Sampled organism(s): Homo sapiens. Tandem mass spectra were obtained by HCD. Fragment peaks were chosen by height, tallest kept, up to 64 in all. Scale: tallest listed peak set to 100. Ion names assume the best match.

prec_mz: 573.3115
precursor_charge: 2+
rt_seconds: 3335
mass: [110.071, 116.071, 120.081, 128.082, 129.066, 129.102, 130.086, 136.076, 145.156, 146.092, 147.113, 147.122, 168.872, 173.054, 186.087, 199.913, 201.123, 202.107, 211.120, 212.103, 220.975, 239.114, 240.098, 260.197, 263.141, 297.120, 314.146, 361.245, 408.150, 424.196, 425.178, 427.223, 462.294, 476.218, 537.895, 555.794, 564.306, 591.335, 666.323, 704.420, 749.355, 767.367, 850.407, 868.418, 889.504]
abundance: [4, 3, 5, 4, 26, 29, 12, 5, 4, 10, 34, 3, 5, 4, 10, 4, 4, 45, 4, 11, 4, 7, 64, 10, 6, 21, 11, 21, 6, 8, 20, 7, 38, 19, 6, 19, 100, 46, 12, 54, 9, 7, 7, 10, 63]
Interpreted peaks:
- 147.11: y1
- 260.20: y2
- 361.25: y3
- 462.29: y4
- 591.34: y5
- 704.42: y6
- 889.50: y8
- 314.15: b3
- 129.10: y1-H2O
- 130.09: y1-NH3
- 239.11: b2-H2O
- 240.10: b2-NH3
- 297.12: b3-NH3
- 424.20: b4-H2O
- 425.18: b4-NH3
- 666.32: b6-H2O
- 767.37: b7-H2O
- 868.42: b8-H2O
- 564.31: precursor-H2O²⁺
- 186.09: internal QG
Candidate: QQGQLETTLK (99%)
PTMs: none
Chemical formula: C48H84N14O18
Error: -0.3 ppm
Intensity explained: 72%
Protein match: E3 ubiquitin-protein ligase TRIM69 (TRIM69, Q86WT6)
Position in protein: 167-176
Species: Homo sapiens
Residues the ladder does not order: none